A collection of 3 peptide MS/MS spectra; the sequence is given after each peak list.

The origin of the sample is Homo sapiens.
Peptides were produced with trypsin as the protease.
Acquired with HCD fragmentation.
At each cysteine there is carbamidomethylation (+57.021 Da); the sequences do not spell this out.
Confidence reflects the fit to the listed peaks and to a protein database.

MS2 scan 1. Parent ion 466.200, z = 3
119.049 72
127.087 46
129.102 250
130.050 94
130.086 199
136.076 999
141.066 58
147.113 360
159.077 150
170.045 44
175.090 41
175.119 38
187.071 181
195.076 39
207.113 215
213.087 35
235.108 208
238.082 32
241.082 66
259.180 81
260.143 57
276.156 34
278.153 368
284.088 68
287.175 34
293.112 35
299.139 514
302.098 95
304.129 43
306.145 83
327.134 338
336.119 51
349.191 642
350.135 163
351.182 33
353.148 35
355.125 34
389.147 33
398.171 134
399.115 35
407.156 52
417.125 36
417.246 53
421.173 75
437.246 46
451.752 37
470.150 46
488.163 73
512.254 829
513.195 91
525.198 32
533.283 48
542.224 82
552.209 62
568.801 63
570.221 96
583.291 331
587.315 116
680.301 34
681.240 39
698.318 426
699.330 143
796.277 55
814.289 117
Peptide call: YYADGEDAYAMK, fairly high
Fragment annotation: 147.113 [y1] | 278.153 [y2] | 349.191 [y3] | 512.254 [y4] | 583.291 [y5] | 698.318 [y6] | 327.134 [b2] | 398.171 [b3] | 513.195 [b4] | 570.221 [b5] | 814.289 [b7] | 129.102 [y1-H2O] | 130.086 [y1-NH3] | 260.143 [y2-H2O] | 680.301 [y6-H2O] | 552.209 [b5-H2O] | 796.277 [b7-H2O] | 299.139 [a2] | 542.224 [a5] | 159.077 [int AD-CO] | 187.071 [int AD] | 207.113 [int YA-CO] | 235.108 [int YA] | 284.088 [int DGE-H2O] | 302.098 [int DGE] | 306.145 [int AYA] | 350.135 [int YAD] | 407.156 [int YADG] | 417.125 [int DGED] | 421.173 [int DAYA] | 136.076 [imm Y]

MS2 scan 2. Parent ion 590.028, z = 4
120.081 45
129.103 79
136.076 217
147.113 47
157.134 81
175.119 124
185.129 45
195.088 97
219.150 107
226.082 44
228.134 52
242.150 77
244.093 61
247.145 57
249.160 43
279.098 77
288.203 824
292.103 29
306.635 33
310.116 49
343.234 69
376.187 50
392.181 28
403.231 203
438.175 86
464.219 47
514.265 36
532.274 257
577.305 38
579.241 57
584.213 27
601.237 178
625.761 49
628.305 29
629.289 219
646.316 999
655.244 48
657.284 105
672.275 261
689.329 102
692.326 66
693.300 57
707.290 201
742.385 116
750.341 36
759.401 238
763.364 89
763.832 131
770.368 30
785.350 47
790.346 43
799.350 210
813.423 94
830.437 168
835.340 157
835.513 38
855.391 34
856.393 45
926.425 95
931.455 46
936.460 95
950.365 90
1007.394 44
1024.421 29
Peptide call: GHDQYAYDGKDYIALNEDLR with an M+1 precursor, fairly high
Fragment annotation: 175.119 [y1] | 288.203 [y2] | 403.231 [y3] | 532.274 [y4] | 646.316 [y5] | 759.401 [y6] | 830.437 [y7] | 195.088 [b2] | 310.116 [b3] | 438.175 [b4] | 601.237 [b5] | 672.275 [b6] | 835.340 [b7] | 950.365 [b8] | 1007.394 [b9] | 625.761 [b11^2] | 707.290 [b12^2] | 763.832 [b13^2] | 799.350 [b14^2] | 514.265 [y4-H2O] | 628.305 [y5-H2O] | 629.289 [y5-NH3] | 292.103 [b3-H2O] | 584.213 [b5-NH3] | 655.244 [b6-NH3] | 790.346 [b14-H2O^2] | 157.134 [int IA-CO] | 185.129 [int IA] | 228.134 [int LN] | 244.093 [int DQ] | 279.098 [int YD] | 392.181 [int DYI] | 136.076 [imm Y]

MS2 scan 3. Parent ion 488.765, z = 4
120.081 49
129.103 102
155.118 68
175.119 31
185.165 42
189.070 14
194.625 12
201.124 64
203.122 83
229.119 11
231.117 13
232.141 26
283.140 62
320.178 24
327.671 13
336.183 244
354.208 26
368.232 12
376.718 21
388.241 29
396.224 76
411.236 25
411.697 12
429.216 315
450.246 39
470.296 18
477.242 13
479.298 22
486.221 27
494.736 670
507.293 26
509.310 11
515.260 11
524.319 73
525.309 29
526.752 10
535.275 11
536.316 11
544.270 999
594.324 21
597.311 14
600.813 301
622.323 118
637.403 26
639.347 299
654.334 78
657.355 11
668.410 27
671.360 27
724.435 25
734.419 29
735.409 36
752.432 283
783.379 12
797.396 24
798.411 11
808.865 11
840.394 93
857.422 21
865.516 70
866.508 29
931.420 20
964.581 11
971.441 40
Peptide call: DLKPANILVMGEGPERGR, high
Fragment annotation: 175.119 [y1] | 232.141 [y2] | 388.241 [y3] | 194.625 [y3^2] | 671.360 [y6] | 336.183 [y6^2] | 857.422 [y8] | 429.216 [y8^2] | 494.736 [y9^2] | 544.270 [y10^2] | 600.813 [y11^2] | 657.355 [y12^2] | 229.119 [b2] | 525.309 [b5] | 639.347 [b6] | 320.178 [b6^2] | 752.432 [b7] | 376.718 [b7^2] | 865.516 [b8] | 964.581 [b9] | 597.311 [y5-NH3] | 654.334 [y6-NH3] | 327.671 [y6-NH3^2] | 783.379 [y7-NH3] | 840.394 [y8-NH3] | 971.441 [y9-NH3] | 486.221 [y9-NH3^2] | 507.293 [b5-H2O] | 622.323 [b6-NH3] | 734.419 [b7-H2O] | 735.409 [b7-NH3] | 201.124 [a2] | 724.435 [a7] | 189.070 [int MG] | 203.122 [int VM-CO] | 231.117 [int VM] | 283.140 [int PAN] | 396.224 [int PANI] | 411.236 [int KPAN] | 509.310 [int PANIL]